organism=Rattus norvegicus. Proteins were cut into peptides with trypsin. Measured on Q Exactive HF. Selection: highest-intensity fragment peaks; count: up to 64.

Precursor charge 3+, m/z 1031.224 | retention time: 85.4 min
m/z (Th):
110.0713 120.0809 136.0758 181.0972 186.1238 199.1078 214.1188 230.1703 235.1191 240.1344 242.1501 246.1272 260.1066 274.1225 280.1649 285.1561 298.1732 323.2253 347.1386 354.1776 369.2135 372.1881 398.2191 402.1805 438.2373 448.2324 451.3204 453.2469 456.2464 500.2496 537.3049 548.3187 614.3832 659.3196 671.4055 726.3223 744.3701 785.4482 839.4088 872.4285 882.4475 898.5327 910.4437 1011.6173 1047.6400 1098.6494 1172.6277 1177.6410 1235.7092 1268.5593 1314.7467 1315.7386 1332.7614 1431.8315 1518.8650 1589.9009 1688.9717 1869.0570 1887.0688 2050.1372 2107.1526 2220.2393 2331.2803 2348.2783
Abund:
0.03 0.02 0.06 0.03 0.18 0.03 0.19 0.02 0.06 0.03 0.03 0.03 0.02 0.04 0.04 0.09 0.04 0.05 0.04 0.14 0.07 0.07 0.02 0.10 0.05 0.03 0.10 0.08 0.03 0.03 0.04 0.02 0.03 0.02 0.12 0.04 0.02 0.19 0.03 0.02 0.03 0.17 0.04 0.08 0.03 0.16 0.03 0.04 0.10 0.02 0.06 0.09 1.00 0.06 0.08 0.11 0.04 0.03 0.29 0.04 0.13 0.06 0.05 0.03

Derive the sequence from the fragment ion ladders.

Precursor m/z 1031.224 at 3+ works out to 3090.650 Da neutral mass.

For the y series, read from the C-terminus and start from water plus a proton (19.018):
y1 451.3204: +432.3026 = K(+304.21)
y2 614.3832: +163.0628 = Y
y3 671.4055: +57.0223 = G
y4 785.4482: +114.0427 = N
y5 898.5327: +113.0845 = L/I
y6 1011.6173: +113.0846 = L/I
y7 1098.6494: +87.0321 = S
y8 1235.7092: +137.0598 = H
y9 1332.7614: +97.0522 = P
y10 1431.8315: +99.0701 = V
y11 1518.8650: +87.0335 = S
y12 1589.9009: +71.0359 = A
y13 1688.9717: +99.0708 = V
y15 1887.0688: +198.0971 = a gap, perhaps P + T
y16 2050.1372: +163.0684 = Y
y17 2107.1526: +57.0154 = G
y18 2220.2393: +113.0867 = L/I
y19 2348.2783: +128.0390 = Q
Remainder from the last y ion to MH+: 743.38 = a gap, left open

b series read N-terminus first; origin at a proton (1.007):
b2 214.1188: +213.1115 = a gap, perhaps G + R, or N + V
b3 285.1561: +71.0373 = A
b4 372.1881: +87.0320 = S
b? 744.3701: +372.1820 = a gap, left open
b? 872.4285: +128.0584 = Q

Putting the steps together: <213.1115>AS<372.1820>QLGY<198.0971>VASVPHSLLNGYK(tmtpro). This is not a full sequence. L = Leu or Ile.

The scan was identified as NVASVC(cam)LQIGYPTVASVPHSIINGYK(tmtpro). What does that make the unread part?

213.1115 = NV (calculated 213.111)
372.1820 = VC(cam)L (calculated 372.183)
198.0971 = PT (calculated 198.100)
Peptide mass: 3090.650 Da (calculated).

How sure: almost certain, 99%
Ion assignments:
110.0713: imm(H)
136.0758: imm(Y)
181.0972: internal-PT-H2O
186.1238: a2
199.1078: internal-PT
214.1188: b2
235.1191: internal-PH
242.1501: internal-LQ
246.1272: internal-C(cam)L-CO
260.1066: internal-VC(cam)
274.1225: internal-C(cam)L
285.1561: b3
347.1386: internal-SVC(cam)
354.1776: b4-H2O
369.2135: internal-PTVA
372.1881: b4
402.1805: internal-C(cam)LQ
451.3204: y1
453.2469: b5-H2O
456.2464: internal-PTVAS
548.3187: internal-PHSII
614.3832: y2
671.4055: y3
744.3701: b7
785.4482: y4
872.4285: b8
898.5327: y5
1011.6173: y6
1098.6494: y7
1235.7092: y8
1314.7467: y9-H2O
1315.7386: y9-NH3
1332.7614: y9
1431.8315: y10
1518.8650: y11
1589.9009: y12
1688.9717: y13
1869.0570: y15-H2O
1887.0688: y15
2050.1372: y16
2107.1526: y17
2220.2393: y18
2331.2803: y19-NH3
2348.2783: y19